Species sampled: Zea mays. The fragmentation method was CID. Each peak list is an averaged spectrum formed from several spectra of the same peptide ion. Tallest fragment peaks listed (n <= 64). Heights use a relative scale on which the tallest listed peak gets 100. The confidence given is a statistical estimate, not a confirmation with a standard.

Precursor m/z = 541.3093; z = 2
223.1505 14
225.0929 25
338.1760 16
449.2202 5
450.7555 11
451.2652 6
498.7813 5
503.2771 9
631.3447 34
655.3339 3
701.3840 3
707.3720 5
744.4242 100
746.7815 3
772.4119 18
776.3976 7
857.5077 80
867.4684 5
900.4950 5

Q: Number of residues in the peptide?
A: The peptide is 9 residues long.

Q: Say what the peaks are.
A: 503.2771 [y4+], 631.3447 [y5+], 744.4242 [y6+], 857.5077 [y7+], 225.0929 [b2+], 338.1760 [b3+], 451.2652 [b4+], 707.3720 [b6+], 776.3976 [b7-H2O+]

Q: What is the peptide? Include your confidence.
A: SHIIQQSIR, probability 99%

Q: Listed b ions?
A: b2, b3, b4 and b6.

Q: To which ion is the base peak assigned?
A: m/z 744.4242 is labelled y6+, which refers to the last 6 residues (IQQSIR), charge 1+.